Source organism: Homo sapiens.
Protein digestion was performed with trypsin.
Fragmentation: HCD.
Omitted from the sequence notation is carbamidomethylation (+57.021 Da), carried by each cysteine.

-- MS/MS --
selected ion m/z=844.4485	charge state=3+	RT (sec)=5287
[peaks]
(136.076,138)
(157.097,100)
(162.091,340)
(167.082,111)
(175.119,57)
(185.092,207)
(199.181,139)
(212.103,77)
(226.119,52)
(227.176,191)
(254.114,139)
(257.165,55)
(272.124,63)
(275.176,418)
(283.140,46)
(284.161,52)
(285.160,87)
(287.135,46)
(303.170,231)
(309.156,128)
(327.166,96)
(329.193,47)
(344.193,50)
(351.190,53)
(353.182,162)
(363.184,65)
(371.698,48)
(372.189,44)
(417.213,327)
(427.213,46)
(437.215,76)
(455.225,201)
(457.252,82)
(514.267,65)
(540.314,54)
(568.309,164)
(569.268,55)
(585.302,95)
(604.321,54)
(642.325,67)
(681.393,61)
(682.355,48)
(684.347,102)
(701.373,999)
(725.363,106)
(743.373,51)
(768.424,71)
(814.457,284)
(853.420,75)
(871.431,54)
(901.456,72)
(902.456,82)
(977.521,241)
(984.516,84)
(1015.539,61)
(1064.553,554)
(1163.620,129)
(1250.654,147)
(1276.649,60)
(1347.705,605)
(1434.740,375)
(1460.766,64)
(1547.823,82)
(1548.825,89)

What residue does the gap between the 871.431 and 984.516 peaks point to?
For a gap of 113.085, the match is leucine or isoleucine (L/I), with residue mass 113.084.

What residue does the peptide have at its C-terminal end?
It is arginine (R).

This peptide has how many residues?
Length: 24 residues.

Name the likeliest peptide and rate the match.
{"(ac)-FLNPAGTQLISPSVSYLPFGAGPR": 0.99}

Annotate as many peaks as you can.
175.119 -> y1, 329.193 -> y3, 457.252 -> y5, 604.321 -> y6, 701.373 -> y7, 351.190 -> y7^2+, 814.457 -> y8, 977.521 -> y9, 1064.553 -> y10, 1163.620 -> y11, 1250.654 -> y12, 1347.705 -> y13, 1434.740 -> y14, 1547.823 -> y15, 303.170 -> b2, 417.213 -> b3, 514.267 -> b4, 585.302 -> b5, 642.325 -> b6, 743.373 -> b7, 871.431 -> b8, 984.516 -> b9, 684.347 -> y7-NH3, 285.160 -> b2-H2O, 725.363 -> b7-H2O, 853.420 -> b8-H2O, 162.091 -> a1, 275.176 -> a2, 157.097 -> int SP-CO, 167.082 -> int SP-H2O, 185.092 -> int SP, 199.181 -> int LI-CO, 212.103 -> int NP, 226.119 -> int PAG, 227.176 -> int LI, 254.114 -> int SPS-H2O, 272.124 -> int SPS, 283.140 -> int NPA, 284.161 -> int PSV, 287.135 -> int GTQ, 327.166 -> int PAGT, 455.225 -> int PAGTQ, 568.309 -> int PAGTQL, 136.076 -> immonium Y, 1548.825 -> y15 iso1

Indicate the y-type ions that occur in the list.
y1, y3, y5, y6, y7, y8, y9, y10, y11, y12, y13, y14 and y15.